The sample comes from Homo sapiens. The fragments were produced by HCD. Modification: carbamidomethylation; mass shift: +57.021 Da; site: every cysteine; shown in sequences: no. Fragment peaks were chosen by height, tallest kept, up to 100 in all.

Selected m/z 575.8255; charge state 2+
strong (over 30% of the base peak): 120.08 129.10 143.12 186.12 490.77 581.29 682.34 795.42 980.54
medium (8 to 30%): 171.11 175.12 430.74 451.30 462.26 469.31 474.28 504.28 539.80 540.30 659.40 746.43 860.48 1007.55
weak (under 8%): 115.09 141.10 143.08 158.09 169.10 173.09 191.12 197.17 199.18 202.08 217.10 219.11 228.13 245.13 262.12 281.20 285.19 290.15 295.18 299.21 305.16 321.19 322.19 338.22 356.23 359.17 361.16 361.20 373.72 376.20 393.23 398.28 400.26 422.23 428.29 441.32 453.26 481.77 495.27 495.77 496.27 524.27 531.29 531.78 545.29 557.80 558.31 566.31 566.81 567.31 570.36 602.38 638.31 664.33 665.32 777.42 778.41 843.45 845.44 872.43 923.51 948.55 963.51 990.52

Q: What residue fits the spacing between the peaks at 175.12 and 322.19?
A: The spacing comes out at 147.07. That corresponds to phenylalanine (F), residue mass 147.07.

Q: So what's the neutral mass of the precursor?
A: From (m/z − 1.00728) × 2 we get 1149.636 Da.

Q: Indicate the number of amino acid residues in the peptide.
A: Residue count: 10.

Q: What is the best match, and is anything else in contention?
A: (+42.01)-KGKLTGMAFR
ID confidence: firm, 99%
Other candidates: n/a

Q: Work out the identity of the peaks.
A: {"120.08": "imm(F)", "143.12": "a1+", "158.09": "y1-NH3+", "171.11": "b1+", "175.12": "y1+", "186.12": "internal GK", "191.12": "internal AF-CO", "219.11": "internal AF", "228.13": "b2+", "299.21": "internal GKL", "305.16": "y2-NH3+", "322.19": "y2+", "338.22": "b3-H2O+", "356.23": "b3+", "361.16": "internal TGMA", "376.20": "y3-NH3+", "393.23": "y3+", "400.26": "internal GKLT", "441.32": "a4+", "451.30": "b4-H2O+", "453.26": "y8-H2O++", "462.26": "y8++", "469.31": "b4+", "481.77": "y9-H2O++", "490.77": "y9++", "524.27": "y4+", "567.31": "precursor-NH3++", "570.36": "b5+", "581.29": "y5+", "664.33": "y6-H2O+", "665.32": "y6-NH3+", "682.34": "y6+", "777.42": "y7-H2O+", "795.42": "y7+", "923.51": "y8+", "963.51": "y9-NH3+", "980.54": "y9+"}

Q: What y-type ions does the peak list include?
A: y1, y2, y3, y4, y5, y6, y7, y8 and y9.

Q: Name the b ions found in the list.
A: b1, b2, b3, b4 and b5.

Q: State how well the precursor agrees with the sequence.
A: The error is +3.1 ppm, given a calculated m/z of 575.8237.

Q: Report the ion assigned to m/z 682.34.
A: The peak at m/z 682.34 is assigned to y6+, which represents the last 6 residues (TGMAFR), charge 1+.